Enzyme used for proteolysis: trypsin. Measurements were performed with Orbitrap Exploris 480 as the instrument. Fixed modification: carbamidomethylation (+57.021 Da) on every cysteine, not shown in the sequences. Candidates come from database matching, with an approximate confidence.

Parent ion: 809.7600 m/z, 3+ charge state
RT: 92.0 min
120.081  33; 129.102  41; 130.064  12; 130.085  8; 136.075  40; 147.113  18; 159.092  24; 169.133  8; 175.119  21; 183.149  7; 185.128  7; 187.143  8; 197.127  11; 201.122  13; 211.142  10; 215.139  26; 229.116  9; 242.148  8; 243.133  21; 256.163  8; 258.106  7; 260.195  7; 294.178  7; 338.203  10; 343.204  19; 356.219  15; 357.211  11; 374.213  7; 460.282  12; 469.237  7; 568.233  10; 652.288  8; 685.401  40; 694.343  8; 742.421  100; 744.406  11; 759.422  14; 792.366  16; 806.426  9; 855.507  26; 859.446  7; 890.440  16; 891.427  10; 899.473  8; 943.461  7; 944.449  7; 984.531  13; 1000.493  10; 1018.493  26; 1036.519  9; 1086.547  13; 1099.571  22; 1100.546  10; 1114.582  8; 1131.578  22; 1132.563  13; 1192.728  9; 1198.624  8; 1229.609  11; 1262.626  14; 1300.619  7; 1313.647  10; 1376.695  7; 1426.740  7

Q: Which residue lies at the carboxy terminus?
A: Arginine, written R.

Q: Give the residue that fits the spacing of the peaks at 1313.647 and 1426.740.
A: Delta = 113.093; match: leucine or isoleucine (L/I) (residue mass 113.084).

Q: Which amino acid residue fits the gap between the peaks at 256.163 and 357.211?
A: Between the peaks lies a gap of 101.048, matching threonine (T), for which the residue mass is 101.048.

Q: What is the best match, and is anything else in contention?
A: AAITSWWGKIDVN(+0.98)EIGPQALTR, very strong

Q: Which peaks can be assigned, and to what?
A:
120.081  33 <?>; 129.102  41 <?>; 130.064  12 <?>; 130.085  8 <?>; 136.075  40 <?>; 147.113  18 <?>; 159.092  24 <W immonium>; 169.133  8 <?>; 175.119  21 <y1>; 183.149  7 <?>; 185.128  7 <?>; 187.143  8 <?>; 197.127  11 <?>; 201.122  13 <?>; 211.142  10 <?>; 215.139  26 <?>; 229.116  9 <?>; 242.148  8 <?>; 243.133  21 <?>; 256.163  8 <b3>; 258.106  7 <?>; 260.195  7 <?>; 294.178  7 <?>; 338.203  10 <?>; 343.204  19 <y6++>; 356.219  15 <?>; 357.211  11 <b4>; 374.213  7 <?>; 460.282  12 <y4>; 469.237  7 <?>; 568.233  10 <?>; 652.288  8 <?>; 685.401  40 <y6>; 694.343  8 <?>; 742.421  100 <y7>; 744.406  11 <?>; 759.422  14 <?>; 792.366  16 <?>; 806.426  9 <y15++>; 855.507  26 <y8>; 859.446  7 <?>; 890.440  16 <?>; 891.427  10 <?>; 899.473  8 <y16++>; 943.461  7 <?>; 944.449  7 <?>; 984.531  13 <y9>; 1000.493  10 <?>; 1018.493  26 <?>; 1036.519  9 <?>; 1086.547  13 <y19++>; 1099.571  22 <y10>; 1100.546  10 <?>; 1114.582  8 <b10>; 1131.578  22 <?>; 1132.563  13 <?>; 1192.728  9 <?>; 1198.624  8 <y11>; 1229.609  11 <b11>; 1262.626  14 <?>; 1300.619  7 <?>; 1313.647  10 <y12>; 1376.695  7 <?>; 1426.740  7 <y13>

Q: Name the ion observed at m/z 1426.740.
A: That peak, m/z 1426.740, is y13: the last 13 residues (IDVNEIGPQALTR), charge 1+.

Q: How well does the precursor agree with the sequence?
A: The calculated m/z equals 809.7604; accordingly, the error equals -0.5 ppm.

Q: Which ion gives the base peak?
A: The signal at m/z 742.421 is annotated y7: the last 7 residues (GPQALTR), charge 1+.

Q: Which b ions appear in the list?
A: b3, b4, b10 and b11.